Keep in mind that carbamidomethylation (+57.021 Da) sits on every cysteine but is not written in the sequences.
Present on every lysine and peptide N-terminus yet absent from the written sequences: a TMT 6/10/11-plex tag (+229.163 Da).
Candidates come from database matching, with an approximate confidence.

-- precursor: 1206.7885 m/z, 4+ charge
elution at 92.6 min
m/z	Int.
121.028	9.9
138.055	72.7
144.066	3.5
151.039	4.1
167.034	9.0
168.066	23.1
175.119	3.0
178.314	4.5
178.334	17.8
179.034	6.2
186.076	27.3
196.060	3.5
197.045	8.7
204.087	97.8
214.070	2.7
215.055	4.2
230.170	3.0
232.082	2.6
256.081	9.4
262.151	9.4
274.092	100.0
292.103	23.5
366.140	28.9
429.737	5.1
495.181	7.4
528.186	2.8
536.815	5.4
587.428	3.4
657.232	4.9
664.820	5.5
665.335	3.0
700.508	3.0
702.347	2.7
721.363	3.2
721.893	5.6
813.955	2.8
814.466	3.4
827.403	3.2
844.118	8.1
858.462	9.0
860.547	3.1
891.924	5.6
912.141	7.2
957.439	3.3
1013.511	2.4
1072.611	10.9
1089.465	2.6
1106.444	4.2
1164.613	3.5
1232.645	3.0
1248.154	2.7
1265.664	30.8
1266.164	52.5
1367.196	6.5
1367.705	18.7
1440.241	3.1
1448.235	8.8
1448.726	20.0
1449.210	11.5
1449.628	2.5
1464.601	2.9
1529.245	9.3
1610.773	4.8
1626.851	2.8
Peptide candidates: {"KLCPDCPLLAPLN[Glycan:HexNAc4Hex5NeuAc3]DSR picked at isotope +1": "90%"}
Modifications: an N-glycan of composition HexNAc4Hex5NeuAc3 on N13
Elemental formula: C190[13C]8H326N32[15N]2O98S2
Theoretical neutral mass: 4822.1222 Da
Matched intensity: 76%
Bonds covered: 9 of 15
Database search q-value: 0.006
Protein: Alpha-2-HS-glycoprotein (AHSG, P12763)
Protein's organism: Bos taurus
Observed mass: 4823.125 Da (M+1 peak)
Residues the ladder does not order: P4-D5, P7-L8, L9-A10, P11-D14
Fragment ions: y1 = 175.119; y2 = 262.151; b1 = 587.428; b2 = 700.508; b3 = 860.547; b5 = 1072.611; b5^2 = 536.815; b6 = 1232.645; b8^2 = 721.893; b10^2 = 813.955; HexNAc fragment = 138.055; HexNAc fragment = 144.066; HexNAc-2H2O = 168.066; HexNAc-H2O = 186.076; HexNAc = 204.087; NeuAc-H2O = 274.092; NeuAc = 292.103; HexHexNAc = 366.140; Hex2HexNAc = 528.186; HexHexNAcNeuAc = 657.232; Y1^3 = 844.118; Y1^2 = 1265.664; Y2^2 = 1367.196; Y3^2 = 1448.235; Y4^2 = 1529.245; cleaved tag = 230.170; Y1^2 M+1 = 1266.164; Y2^2 M+1 = 1367.705; Y3^2 M+1 = 1448.726

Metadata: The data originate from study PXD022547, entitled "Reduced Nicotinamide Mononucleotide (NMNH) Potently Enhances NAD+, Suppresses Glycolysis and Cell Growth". The sample material stems from Homo sapiens. Sample details: material: cultured cells. Protein cleavage by trypsin. Spectra were acquired by HCD fragmentation; the instrument was Orbitrap Fusion Lumos.